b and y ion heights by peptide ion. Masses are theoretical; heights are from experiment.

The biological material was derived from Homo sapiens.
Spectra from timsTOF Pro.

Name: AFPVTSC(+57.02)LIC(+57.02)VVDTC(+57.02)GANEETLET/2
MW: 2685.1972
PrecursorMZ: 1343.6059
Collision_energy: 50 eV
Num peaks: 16
362.192 50 y3+
463.240 84 y4+
516.282 100 b5+
763.344 49 b7+
835.368 58 y7+
876.428 54 b8+
906.405 40 y8+
963.427 46 y9+
989.512 56 b9+
1123.457 22 y10+
1149.543 40 b10+
1224.505 66 y11+
1248.612 38 b11+
1339.532 24 y12+
1347.680 64 b12+
1563.755 41 b14+

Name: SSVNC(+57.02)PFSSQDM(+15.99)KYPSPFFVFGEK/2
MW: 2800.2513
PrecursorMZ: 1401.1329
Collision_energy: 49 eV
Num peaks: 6
333.177 100 y3+
480.245 71 y4+
970.503 31 y8+
1154.588 41 y10+
1445.746 13 y12+
1647.678 58 b14+

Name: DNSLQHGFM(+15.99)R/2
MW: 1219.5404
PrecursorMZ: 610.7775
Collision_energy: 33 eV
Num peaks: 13
230.077 70 b2+
317.109 72 b3+
322.154 38 y2+
430.193 40 b4+
469.223 33 y3+
526.244 63 y4+
558.252 31 b5+
663.303 100 y5+
695.311 59 b6+
752.332 18 b7+
791.362 50 y6+
904.446 49 y7+
991.478 39 y8+

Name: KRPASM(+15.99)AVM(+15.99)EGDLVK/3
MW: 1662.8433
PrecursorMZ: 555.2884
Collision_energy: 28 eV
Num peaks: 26
246.181 10 y2+
359.265 66 y3+
379.703 100 b7++
404.199 64 y7++
429.237 44 b8++
453.293 50 b4+
453.734 75 y8++
474.292 18 y4+
489.252 83 y9++
502.754 46 b9++
531.314 19 y5+
540.325 54 b5+
567.276 47 b10++
653.300 27 b12++
660.356 53 y6+
687.361 66 b6+
690.331 46 y13++
709.842 23 b13++
758.398 58 b7+
759.376 80 b14++
768.381 71 y14++
807.392 83 y7+
857.466 34 b8+
906.460 21 y8+
977.497 45 y9+
1004.502 20 b9+